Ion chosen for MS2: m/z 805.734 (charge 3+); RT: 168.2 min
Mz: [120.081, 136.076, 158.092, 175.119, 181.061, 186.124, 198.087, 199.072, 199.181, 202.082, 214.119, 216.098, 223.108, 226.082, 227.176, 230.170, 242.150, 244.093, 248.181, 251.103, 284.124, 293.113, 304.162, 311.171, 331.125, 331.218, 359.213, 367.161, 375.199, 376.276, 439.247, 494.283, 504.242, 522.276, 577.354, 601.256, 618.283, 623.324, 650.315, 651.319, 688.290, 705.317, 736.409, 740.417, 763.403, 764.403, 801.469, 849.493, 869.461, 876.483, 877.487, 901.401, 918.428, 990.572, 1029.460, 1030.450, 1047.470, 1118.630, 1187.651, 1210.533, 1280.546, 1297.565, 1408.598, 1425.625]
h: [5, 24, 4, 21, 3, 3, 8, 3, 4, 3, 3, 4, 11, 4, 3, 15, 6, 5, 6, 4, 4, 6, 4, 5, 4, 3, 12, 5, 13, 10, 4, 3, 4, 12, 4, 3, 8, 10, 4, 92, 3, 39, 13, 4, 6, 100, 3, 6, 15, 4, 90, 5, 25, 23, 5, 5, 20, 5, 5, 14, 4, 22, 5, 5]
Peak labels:
ion	m/z
b4	764.403
b3	651.319
b5	877.487
y6	705.317
y8	918.428
Y immonium	136.076
b6	990.572
y11	1297.565
y1	175.119
y9	1047.470
tag ion	230.170
y10	1210.533
a4	736.409
y3	375.199
b1	359.213
b2	522.276
internal SY-CO	223.108
a3	623.324
internal QS-H2O	198.087
y5	618.283
internal YE	293.113
a5	849.493
internal LQ	242.150
internal EN	244.093
b7	1118.630
y12-NH3	1408.598
b8-H2O	1187.651
y12	1425.625
y9-NH3	1030.450
y8-NH3	901.401
y9-H2O	1029.460
internal QS	216.098
internal SNE	331.125
internal IL-CO	199.181
y4	504.242
internal SY	251.103
y2	304.162
y1-NH3	158.092
internal EN-H2O	226.082
y11-NH3	1280.546
y6-NH3	688.290
a1	331.218
a2	494.283
internal NV-CO	186.124
internal SN	202.082
y5-NH3	601.256
internal IL	227.176
internal NV	214.119
Putative IDs:
1. [+229.1629]-EYEILLQSYENVSNEAER 99%
Modifications: a TMT 6/10/11-plex tag on the N-terminus | Molecular formula: C102[13C]4H164N25[15N]O38 | Explained intensity: 89% | Cleavages seen: 16 of 17 | Protein: Golgin subfamily B member 1 (GOLGB1, Q14789) | Protein positions: 1614-1631

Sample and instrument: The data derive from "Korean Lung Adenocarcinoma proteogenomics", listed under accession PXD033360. Origin (species): Homo sapiens. Conditions of this sample: material: lung tissue; clinical group: never-smoker lung adenocarcinoma without EGFR or ALK alteration; extract: tryptic peptides, high-pH reversed-phase fraction, global proteome; fraction: 20. enzyme=trypsin. Data were collected with HCD fragmentation on Q Exactive.